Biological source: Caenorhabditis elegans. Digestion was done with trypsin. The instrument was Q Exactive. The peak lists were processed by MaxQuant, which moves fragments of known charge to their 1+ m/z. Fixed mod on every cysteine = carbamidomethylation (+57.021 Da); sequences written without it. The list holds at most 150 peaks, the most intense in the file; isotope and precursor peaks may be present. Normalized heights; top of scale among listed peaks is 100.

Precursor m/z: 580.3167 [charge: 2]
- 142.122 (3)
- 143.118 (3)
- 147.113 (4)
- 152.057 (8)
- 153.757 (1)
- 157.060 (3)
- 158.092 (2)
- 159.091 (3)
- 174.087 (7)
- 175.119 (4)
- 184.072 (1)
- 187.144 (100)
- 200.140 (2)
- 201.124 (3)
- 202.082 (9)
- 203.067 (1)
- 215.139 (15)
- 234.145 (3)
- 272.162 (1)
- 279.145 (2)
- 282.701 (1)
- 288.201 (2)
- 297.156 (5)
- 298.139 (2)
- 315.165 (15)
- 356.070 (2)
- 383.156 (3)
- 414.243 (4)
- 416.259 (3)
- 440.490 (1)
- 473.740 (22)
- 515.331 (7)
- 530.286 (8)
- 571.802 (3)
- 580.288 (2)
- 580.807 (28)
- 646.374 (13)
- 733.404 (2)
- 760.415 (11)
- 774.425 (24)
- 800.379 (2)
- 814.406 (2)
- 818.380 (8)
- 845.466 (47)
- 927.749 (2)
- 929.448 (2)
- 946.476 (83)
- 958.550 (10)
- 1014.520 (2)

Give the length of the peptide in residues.
10 residues in total.

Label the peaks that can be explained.
y1 at 175.119, y2 at 288.201, y3 at 416.259, y4 at 515.331, y5 at 646.374, y6 at 774.425, y7 at 845.466, y8 at 958.550, b2 at 202.082, b3 at 315.165, y1-NH3 at 158.092, b2-H2O at 184.072, b3-H2O at 297.156, b3-NH3 at 298.139, a2 at 174.087, p-NH3++ at 571.802, internal SLA at 272.162

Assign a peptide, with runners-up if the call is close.
#1 NSLAQMVQLR (firm, 99%)

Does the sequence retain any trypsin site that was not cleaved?
None present.

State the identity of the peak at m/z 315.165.
m/z 315.165 is assigned as b3, that is, the first 3 residues (NSL), charge 1+.

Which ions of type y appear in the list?
y1, y2, y3, y4, y5, y6, y7 and y8.